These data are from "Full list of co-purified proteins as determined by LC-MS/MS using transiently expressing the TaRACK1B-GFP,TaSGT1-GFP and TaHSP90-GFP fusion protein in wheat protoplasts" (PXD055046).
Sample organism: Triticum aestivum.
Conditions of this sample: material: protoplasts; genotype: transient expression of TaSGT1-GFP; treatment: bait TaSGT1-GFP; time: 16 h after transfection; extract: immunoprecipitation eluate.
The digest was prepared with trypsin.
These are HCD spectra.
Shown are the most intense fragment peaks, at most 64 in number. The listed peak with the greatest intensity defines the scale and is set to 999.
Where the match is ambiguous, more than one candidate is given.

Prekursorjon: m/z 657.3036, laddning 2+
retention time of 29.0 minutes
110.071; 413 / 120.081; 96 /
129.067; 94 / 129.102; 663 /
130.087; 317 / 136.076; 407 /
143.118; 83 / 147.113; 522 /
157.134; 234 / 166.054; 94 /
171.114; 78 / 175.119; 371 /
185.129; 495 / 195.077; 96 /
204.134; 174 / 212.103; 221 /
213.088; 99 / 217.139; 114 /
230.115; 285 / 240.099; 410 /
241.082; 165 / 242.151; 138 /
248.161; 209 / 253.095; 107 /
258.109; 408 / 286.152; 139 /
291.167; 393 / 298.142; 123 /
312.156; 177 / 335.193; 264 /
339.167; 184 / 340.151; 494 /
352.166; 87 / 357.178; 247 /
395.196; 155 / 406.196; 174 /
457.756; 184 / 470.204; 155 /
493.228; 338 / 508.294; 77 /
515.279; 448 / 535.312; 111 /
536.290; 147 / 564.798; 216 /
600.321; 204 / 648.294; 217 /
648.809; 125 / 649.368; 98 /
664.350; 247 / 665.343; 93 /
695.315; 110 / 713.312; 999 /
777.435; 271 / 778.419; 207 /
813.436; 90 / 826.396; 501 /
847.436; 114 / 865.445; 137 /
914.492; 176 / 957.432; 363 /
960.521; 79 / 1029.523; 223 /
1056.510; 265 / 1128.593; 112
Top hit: QEVMIGYSDSGK, 99%
Modified residues: none; Formula: C55H88N14O21S; Calculated mass: 1312.5969 Da; Precursor error: -3.2 ppm; Explained intensity: 51%; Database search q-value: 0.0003; Observed mass: 1312.593 Da
Fragment assignments:
110.071; 413 [?] / 120.081; 96 [?] /
129.067; 94 [?] / 129.102; 663 [y1-H2O] /
130.087; 317 [y1-NH3] / 136.076; 407 [immonium Y] /
143.118; 83 [internal IG-CO] / 147.113; 522 [y1] /
157.134; 234 [?] / 166.054; 94 [?] /
171.114; 78 [internal IG] / 175.119; 371 [?] /
185.129; 495 [?] / 195.077; 96 [?] /
204.134; 174 [y2] / 212.103; 221 [?] /
213.088; 99 [?] / 217.139; 114 [?] /
230.115; 285 [a2] / 240.099; 410 [b2-H2O] /
241.082; 165 [b2-NH3] / 242.151; 138 [?] /
248.161; 209 [?] / 253.095; 107 [?] /
258.109; 408 [b2] / 286.152; 139 [?] /
291.167; 393 [y3] / 298.142; 123 [?] /
312.156; 177 [?] / 335.193; 264 [?] /
339.167; 184 [b3-H2O] / 340.151; 494 [b3-NH3] /
352.166; 87 [?] / 357.178; 247 [b3] /
395.196; 155 [?] / 406.196; 174 [y4] /
457.756; 184 [?] / 470.204; 155 [b4-H2O] /
493.228; 338 [y5] / 508.294; 77 [?] /
515.279; 448 [?] / 535.312; 111 [?] /
536.290; 147 [?] / 564.798; 216 [?] /
600.321; 204 [?] / 648.294; 217 [?] /
648.809; 125 [?] / 649.368; 98 [?] /
664.350; 247 [?] / 665.343; 93 [?] /
695.315; 110 [?] / 713.312; 999 [y7] /
777.435; 271 [?] / 778.419; 207 [?] /
813.436; 90 [?] / 826.396; 501 [y8] /
847.436; 114 [?] / 865.445; 137 [?] /
914.492; 176 [?] / 957.432; 363 [y9] /
960.521; 79 [?] / 1029.523; 223 [?] /
1056.510; 265 [y10] / 1128.593; 112 [?]
Probably co-isolated: IAVDHLESISTK [z=2] - 185.13 is b2, 248.16 is y2, 335.19 is y3, 535.31 is y5, 649.37 is b6, 664.35 is y6, 777.44 is y7, 865.45 is b8, 914.49 is y8, 1029.52 is y9, 1128.59 is y10